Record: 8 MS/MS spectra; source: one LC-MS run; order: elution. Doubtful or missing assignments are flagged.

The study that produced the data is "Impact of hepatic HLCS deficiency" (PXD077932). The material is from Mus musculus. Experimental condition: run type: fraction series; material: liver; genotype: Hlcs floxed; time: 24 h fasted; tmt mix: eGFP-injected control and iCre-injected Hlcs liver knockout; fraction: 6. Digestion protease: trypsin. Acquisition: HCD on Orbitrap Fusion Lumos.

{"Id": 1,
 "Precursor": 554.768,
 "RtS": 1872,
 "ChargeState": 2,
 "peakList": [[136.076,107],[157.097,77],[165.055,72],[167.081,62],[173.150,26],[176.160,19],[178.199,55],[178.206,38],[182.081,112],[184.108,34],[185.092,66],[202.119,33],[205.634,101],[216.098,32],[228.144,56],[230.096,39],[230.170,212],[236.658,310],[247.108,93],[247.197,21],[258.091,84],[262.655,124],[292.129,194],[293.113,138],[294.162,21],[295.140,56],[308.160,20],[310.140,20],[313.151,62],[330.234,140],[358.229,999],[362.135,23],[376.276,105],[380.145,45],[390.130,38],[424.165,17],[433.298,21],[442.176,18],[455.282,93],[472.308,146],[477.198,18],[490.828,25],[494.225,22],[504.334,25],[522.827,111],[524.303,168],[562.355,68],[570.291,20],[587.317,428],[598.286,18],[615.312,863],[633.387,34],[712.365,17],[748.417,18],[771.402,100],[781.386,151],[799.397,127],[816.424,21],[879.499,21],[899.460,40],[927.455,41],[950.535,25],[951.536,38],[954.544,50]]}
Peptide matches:
1) [TMT6plex]-QPC[Carbamidomethyl]PSQY, confident
Formula: C45[13C]4H74N11[15N]O15S
Cleavages seen: 6 of 6
Observed mass: 1107.521 Da
Order taken from the database: none
Interpreted peaks: y1 +Y 182.081; y2 +Q 310.140; y4 +PS 494.225; b1 +[TMT6plex]-Q 358.229; b2 +P 455.282; b3 +C[Carbamidomethyl] 615.312; b4 +P 712.365; b5 +S 799.397; b6 +Q 927.455; y2-H2O 292.129; y2-NH3 293.113; y3-NH3 380.145; y4-NH3 477.198; b3-NH3 598.286; b5-H2O 781.386; a1 330.234; a3 587.317; a5 771.402; a6 899.460; internal PS-CO 157.097; internal PS-H2O 167.081; internal PS 185.092; internal SQ 216.098; internal PC[Carbamidomethyl]-CO 230.096; internal PC[Carbamidomethyl] 258.091; internal PSQ-H2O 295.140; internal PSQ 313.151; internal PC[Carbamidomethyl]PS 442.176; imm(Y) 136.076; cleaved tag 230.170

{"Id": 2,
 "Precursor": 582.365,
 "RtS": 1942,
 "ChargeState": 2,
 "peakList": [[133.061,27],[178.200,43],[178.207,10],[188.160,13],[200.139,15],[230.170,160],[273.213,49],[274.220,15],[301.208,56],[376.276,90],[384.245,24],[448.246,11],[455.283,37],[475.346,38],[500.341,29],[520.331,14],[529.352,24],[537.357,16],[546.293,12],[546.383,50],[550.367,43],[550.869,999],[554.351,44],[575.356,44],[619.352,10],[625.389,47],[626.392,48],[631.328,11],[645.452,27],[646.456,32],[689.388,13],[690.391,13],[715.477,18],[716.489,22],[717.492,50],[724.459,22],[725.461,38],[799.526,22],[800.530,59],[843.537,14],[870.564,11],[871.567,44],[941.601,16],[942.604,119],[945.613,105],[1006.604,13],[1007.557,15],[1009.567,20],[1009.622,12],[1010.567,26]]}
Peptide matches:
1) [TMT6plex]-AM[Oxidation]AVAVK[TMT6plex], fairly confident
Formula: C46[13C]8H96N10[15N]2O13S
Cleavages seen: 6 of 6
Observed mass: 1162.715 Da
Order taken from the database: none
Interpreted peaks: y1 +K[TMT6plex] 376.276; y2 +V 475.346; y3 +A 546.383; y4 +V 645.452; y5 +A 716.489; b1 +[TMT6plex]-A 301.208; b2 +M[Oxidation] 448.246; b5 +AVA 689.388; y3-NH3 529.352; y6-CH4SO 799.526; b2-CH4SO 384.245; b3-CH4SO 455.283; b4-CH4SO 554.351; b5-CH4SO 625.389; b6-CH4SO 724.459; a1 273.213; prec-CH4SO++ 550.367; cleaved tag 230.170

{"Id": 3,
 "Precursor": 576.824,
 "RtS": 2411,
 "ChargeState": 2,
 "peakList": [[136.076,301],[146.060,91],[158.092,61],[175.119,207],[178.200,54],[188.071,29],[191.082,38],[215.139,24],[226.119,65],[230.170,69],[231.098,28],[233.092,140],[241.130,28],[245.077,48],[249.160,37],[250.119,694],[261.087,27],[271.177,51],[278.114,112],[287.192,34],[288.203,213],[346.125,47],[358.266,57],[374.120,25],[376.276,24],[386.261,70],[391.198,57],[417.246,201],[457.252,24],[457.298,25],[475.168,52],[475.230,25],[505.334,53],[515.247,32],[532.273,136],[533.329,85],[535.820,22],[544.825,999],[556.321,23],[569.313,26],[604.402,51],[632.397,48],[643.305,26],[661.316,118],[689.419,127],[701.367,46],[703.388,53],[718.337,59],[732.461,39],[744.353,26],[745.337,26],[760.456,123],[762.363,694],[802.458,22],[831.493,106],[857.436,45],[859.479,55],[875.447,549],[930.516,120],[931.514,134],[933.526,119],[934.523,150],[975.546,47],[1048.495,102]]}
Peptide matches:
1) [TMT6plex]-GVFVGAAM[Oxidation]R, fairly confident
Formula: C48[13C]4H86N13[15N]O13S
Cleavages seen: 8 of 8
Observed mass: 1151.633 Da
Order taken from the database: none
Interpreted peaks: y1 +R 175.119; b1 +[TMT6plex]-G 287.192; b2 +V 386.261; b3 +F 533.329; b4 +V 632.397; b5 +G 689.419; b6 +A 760.456; b7 +A 831.493; y1-NH3 158.092; y5-CH4SO 457.252; y6-CH4SO 556.321; y7-CH4SO 703.388; y8-CH4SO 802.458; a2 358.266; a3 505.334; a4 604.402; a6 732.461; prec-CH4SO++ 544.825; cleaved tag 230.170

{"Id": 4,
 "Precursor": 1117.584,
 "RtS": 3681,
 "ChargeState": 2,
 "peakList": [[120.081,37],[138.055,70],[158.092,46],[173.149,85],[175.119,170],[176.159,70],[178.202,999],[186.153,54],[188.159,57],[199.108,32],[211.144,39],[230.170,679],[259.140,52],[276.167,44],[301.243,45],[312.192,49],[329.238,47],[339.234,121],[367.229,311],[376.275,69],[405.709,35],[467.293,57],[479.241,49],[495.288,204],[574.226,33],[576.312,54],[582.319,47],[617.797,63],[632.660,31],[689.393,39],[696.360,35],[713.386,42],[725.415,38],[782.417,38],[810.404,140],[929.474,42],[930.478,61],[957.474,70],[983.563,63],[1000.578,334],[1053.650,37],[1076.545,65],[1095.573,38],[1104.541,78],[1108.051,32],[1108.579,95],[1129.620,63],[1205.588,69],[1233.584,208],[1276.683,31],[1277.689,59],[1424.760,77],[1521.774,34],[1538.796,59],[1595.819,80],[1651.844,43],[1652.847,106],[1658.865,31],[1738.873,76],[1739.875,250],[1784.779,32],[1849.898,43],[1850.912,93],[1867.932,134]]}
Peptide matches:
1) [TMT6plex]-HQSGGNFFEPTLLSNVTR selected as M+1, confident
Formula: C96[13C]4H154N27[15N]O30
Cleavages seen: 12 of 17
Observed mass: 2233.153 Da (M+1 peak)
Order taken from the database: P10-L12, S14-V16
Interpreted peaks: y1 +R 175.119; y2 +T 276.167; y5 +SNV 576.312; y6 +L 689.393; y9 +PTL 1000.578; y10 +E 1129.620; y11 +F 1276.683; y15 1651.844; y16 +S 1738.873; b1 +[TMT6plex]-H 367.229; b2 +Q 495.288; b3 +S 582.319; b5 +GG 696.360; b6 +N 810.404; b7 +F 957.474; b8 +F 1104.541; b9 +E 1233.584; y1-NH3 158.092; y2-NH3 259.140; y17-NH3 1849.898; a1 339.234; a2 467.293; a7 929.474; a8 1076.545; a9 1205.588; internal PTL 312.192; imm(F) 120.081; cleaved tag 230.170; a7 isotope 930.478; y11 isotope 1277.689; y15 isotope 1652.847; y16 isotope 1739.875; y17-NH3 isotope 1850.912

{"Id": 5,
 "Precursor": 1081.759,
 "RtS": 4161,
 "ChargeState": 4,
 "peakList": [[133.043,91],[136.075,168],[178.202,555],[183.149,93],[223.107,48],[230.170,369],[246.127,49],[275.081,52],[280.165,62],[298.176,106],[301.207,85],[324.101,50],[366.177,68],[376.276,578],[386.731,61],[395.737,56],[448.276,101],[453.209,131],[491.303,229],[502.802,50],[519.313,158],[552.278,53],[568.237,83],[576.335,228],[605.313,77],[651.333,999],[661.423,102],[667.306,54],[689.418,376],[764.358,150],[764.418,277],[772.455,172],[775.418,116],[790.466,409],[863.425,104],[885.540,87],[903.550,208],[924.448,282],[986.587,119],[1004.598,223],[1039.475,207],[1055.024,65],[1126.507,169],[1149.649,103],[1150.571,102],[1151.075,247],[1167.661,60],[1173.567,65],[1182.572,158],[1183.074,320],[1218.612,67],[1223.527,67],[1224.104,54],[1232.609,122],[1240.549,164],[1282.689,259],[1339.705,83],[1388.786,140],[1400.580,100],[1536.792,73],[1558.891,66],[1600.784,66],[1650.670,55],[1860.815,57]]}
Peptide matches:
1) [TMT6plex]-AFAGLTLTYDGM[Oxidation]NPVDSHIDVPLSYC[Carbamidomethyl]NSDC[Carbamidomethyl]IC[Carbamidomethyl]DK[TMT6plex] selected as M+1, confident
Formula: C180[13C]8H290N44[15N]2O62S4
Cleavages seen: 24 of 33
Observed mass: 4323.007 Da (M+1 peak)
Order taken from the database: M12-N13, P14-D20, P22-L23, S24-Y25
Interpreted peaks: y1 +K[TMT6plex] 376.276; y2 +D 491.303; y3 +C[Carbamidomethyl] 651.333; y4 +I 764.418; y5 +C[Carbamidomethyl] 924.448; y6 +D 1039.475; y7 +S 1126.507; y8 +N 1240.549; y9 +C[Carbamidomethyl] 1400.580; y11 +SY 1650.670; y13 +PL 1860.815; b1 +[TMT6plex]-A 301.207; b2 +F 448.276; b3 +A 519.313; b4 +G 576.335; b5 +L 689.418; b6 +T 790.466; b7 +L 903.550; b8 +T 1004.598; b9 +Y 1167.661; b10 +D 1282.689; b11 +G 1339.705; b13 +M[Oxidation]N 1600.784; b20++ 1182.572; y8-NH3 1223.527; b6-H2O 772.455; b7-H2O 885.540; b8-H2O 986.587; b9-H2O 1149.649; b13-CH4SO 1536.792; b20-H2O++ 1173.567; a5 661.423; internal C[Carbamidomethyl]N 275.081; internal PLS-H2O 280.165; internal PLS 298.176; internal YC[Carbamidomethyl] 324.101; internal HID 366.177; internal DSHI 453.209; imm(C(cam)) 133.043; imm(Y) 136.075; cleaved tag 230.170; b20++ isotope 1183.074

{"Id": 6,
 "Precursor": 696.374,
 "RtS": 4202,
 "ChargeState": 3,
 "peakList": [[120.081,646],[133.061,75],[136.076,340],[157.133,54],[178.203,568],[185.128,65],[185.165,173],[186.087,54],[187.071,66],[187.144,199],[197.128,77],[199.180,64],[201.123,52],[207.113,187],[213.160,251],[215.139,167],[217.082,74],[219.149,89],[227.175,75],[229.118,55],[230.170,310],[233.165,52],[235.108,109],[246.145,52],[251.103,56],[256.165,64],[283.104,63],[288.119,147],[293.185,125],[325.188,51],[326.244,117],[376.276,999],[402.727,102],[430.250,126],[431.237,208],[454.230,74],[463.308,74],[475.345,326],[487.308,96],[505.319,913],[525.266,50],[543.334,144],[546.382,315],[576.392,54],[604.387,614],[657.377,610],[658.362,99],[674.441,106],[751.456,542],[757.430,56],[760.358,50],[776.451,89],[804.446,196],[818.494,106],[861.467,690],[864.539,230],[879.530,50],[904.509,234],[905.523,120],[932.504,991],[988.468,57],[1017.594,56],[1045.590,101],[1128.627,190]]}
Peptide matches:
1) AYSEALAAFGNGALFVEK[TMT6plex], fairly confident
Formula: C94[13C]4H148N21[15N]O28
Cleavages seen: 6 of 17
Observed mass: 2086.100 Da
Order taken from the database: A1-Y2, S3-A13
Interpreted peaks: y1 +K[TMT6plex] 376.276; y2 +E 505.319; y3 +V 604.387; y4 +F 751.456; y5 +L 864.539; b2 +AY 235.108; y2-H2O 487.308; a2 207.113; internal ALA 256.165; internal SEA 288.119; imm(F) 120.081; imm(Y) 136.076; cleaved tag 230.170

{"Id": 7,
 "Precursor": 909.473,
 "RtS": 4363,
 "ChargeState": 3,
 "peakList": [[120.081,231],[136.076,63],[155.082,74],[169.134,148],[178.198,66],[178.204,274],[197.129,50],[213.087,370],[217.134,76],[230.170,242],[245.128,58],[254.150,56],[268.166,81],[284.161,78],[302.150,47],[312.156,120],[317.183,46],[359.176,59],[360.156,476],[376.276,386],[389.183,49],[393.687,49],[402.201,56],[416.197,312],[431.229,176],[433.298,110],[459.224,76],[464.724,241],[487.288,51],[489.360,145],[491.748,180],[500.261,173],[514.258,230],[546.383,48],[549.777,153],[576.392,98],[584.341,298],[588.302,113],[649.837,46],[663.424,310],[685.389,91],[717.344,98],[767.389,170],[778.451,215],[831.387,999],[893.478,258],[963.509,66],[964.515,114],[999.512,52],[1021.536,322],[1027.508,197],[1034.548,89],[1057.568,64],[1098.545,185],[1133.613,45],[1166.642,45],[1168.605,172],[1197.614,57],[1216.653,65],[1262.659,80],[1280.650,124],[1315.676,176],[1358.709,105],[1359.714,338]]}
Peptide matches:
1) [TMT6plex]-GPGM[Oxidation]ENPVAVTIFFGAN[Deamidated]DSSLK[TMT6plex], leaning
2) [TMT6plex]-GP[Oxidation]GMENPVAVTIFFGAN[Deamidated]DSSLK[TMT6plex], doubtful
Observed mass: 2725.397 Da
Interpreted peaks under the best match: y1 +K[TMT6plex] 376.276; y2 +L 489.360; y3 +S 576.392; y4 +S 663.424; y5 +D 778.451; y6 +N[Deamidated] 893.478; y7 +A 964.515; y8 +G 1021.536; y9 +F 1168.605; y10 +F 1315.676; b4 588.302; b5 +E 717.344; b6 +N 831.387; b8 +PV 1027.508; b9 +A 1098.545; b10 +V 1197.614; b6-CH4SO 767.389; b8-CH4SO 963.509; b9-CH4SO 1034.548; b10-CH4SO 1133.613; b11-H2O 1280.650; a8 999.512; internal PG 155.082; internal PV-CO 169.134; internal PV 197.129; internal PVA 268.166; imm(F) 120.081; cleaved tag 230.170

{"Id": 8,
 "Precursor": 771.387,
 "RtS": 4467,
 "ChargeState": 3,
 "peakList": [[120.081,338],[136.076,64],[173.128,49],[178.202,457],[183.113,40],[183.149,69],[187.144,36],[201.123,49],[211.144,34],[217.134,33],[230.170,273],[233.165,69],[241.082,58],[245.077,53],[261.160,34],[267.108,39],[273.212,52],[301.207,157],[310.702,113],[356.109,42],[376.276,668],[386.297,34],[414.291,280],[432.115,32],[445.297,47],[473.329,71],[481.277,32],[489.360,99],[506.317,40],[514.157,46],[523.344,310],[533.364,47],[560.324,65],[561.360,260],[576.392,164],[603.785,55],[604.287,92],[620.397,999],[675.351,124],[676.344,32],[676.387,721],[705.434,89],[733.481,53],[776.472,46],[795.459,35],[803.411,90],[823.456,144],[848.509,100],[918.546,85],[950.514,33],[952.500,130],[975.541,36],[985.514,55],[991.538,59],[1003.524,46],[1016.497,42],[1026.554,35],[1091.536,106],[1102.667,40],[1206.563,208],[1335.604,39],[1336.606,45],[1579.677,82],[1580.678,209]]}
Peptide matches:
1) [TMT6plex]-ALFDFNGN[Ammonia-loss]DEEDLPFK[TMT6plex], doubtful
2) [TMT6plex]-ALFDFN[Ammonia-loss]GNDEEDLPFK[TMT6plex], doubtful
Observed mass: 2311.139 Da
Interpreted peaks under the best match: y1 +K[TMT6plex] 376.276; y2 +F 523.344; y3 +P 620.397; y3++ 310.702; y4 +L 733.481; y5 +D 848.509; b1 +[TMT6plex]-A 301.207; b2 +L 414.291; b3 +F 561.360; b4 +D 676.387; b5 +F 823.456; b8 +NGN[Ammonia-loss] 1091.536; b9 +D 1206.563; b10 +E 1335.604; b12 +ED 1579.677; y2-NH3 506.317; a1 273.212; a2 386.297; a3 533.364; a5 795.459; internal LP-CO 183.149; internal LP 211.144; internal LF-CO 233.165; internal DE 245.077; internal LF 261.160; imm(F) 120.081; cleaved tag 230.170; b10 isotope 1336.606